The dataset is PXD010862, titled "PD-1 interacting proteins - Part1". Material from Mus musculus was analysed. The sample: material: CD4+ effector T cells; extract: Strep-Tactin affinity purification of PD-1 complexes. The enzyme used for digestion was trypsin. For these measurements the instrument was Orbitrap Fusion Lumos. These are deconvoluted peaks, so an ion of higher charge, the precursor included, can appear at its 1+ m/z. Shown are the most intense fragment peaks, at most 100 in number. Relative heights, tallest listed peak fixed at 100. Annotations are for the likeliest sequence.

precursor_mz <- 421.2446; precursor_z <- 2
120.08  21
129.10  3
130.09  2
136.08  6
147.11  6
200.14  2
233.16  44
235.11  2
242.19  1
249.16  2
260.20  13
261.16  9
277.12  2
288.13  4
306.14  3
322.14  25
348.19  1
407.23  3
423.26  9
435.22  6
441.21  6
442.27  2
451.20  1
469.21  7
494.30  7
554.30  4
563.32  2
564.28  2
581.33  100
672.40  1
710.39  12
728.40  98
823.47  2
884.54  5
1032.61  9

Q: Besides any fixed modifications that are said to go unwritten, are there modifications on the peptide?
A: Modifications to report: none.

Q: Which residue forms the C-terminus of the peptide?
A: Lysine, written K.

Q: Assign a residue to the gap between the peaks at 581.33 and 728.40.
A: That is a gap of 147.07, so it matches phenylalanine (F) (residue mass 147.07).

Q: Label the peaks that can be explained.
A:
m/z 120.08: imm. F
m/z 129.10: y1-H2O
m/z 130.09: y1-NH3
m/z 136.08: imm. Y
m/z 147.11: y1
m/z 233.16: a2
m/z 235.11: internal FS
m/z 242.19: y2-H2O
m/z 260.20: y2
m/z 261.16: b2
m/z 288.13: internal FSA-H2O
m/z 306.14: internal FSA
m/z 322.14: internal SAY
m/z 348.19: b3
m/z 423.26: y3
m/z 435.22: internal SAYI
m/z 469.21: internal FSAY
m/z 494.30: y4
m/z 563.32: y5-H2O
m/z 564.28: b5-H2O
m/z 581.33: y5
m/z 710.39: y6-H2O
m/z 728.40: y6

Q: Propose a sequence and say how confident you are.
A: IFSAYIK
Confidence: firm

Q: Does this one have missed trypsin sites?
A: Count: 0.

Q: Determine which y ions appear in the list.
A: y1, y2, y3, y4, y5 and y6.

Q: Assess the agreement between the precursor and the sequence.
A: The expected m/z is 421.2445, making the error +0.1 ppm.